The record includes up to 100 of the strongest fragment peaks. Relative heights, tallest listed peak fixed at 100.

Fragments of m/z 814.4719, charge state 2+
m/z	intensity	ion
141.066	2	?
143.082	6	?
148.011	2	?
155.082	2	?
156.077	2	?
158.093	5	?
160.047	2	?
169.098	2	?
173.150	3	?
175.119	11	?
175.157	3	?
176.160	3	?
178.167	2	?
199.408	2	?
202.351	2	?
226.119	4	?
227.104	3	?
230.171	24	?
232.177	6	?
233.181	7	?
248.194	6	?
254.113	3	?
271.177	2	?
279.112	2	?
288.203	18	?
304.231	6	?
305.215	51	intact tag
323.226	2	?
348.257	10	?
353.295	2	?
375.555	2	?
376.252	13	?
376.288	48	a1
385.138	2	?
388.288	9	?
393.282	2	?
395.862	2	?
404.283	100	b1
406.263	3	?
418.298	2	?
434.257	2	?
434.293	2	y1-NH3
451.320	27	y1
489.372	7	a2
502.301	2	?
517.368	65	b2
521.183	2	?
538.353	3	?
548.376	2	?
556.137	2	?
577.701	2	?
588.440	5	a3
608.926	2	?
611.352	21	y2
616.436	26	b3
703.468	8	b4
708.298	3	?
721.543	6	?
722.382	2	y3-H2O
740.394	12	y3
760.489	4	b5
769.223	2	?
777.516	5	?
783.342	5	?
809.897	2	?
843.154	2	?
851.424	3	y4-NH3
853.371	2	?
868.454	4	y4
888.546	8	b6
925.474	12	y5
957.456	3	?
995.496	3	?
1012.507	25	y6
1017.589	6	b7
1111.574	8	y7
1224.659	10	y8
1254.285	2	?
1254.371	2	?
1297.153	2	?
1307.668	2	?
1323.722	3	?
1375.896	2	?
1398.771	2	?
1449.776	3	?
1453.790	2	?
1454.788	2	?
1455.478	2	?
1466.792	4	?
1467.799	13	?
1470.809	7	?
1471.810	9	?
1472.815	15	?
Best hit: (+304.21)-VLVSGQEC(+57.02)K(+304.21) [0.99]
Modified residues: a TMTpro tag on the N-terminus, carbamidomethylation on C8 and a TMTpro tag on K9; Matched intensity: 60%; Backbone bonds with an ion: 8 of 8; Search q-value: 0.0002

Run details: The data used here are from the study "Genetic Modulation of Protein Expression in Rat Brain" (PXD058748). organism=Rattus norvegicus. The protease used was trypsin. Peptides were fragmented with HCD and the spectra were recorded on Orbitrap Fusion.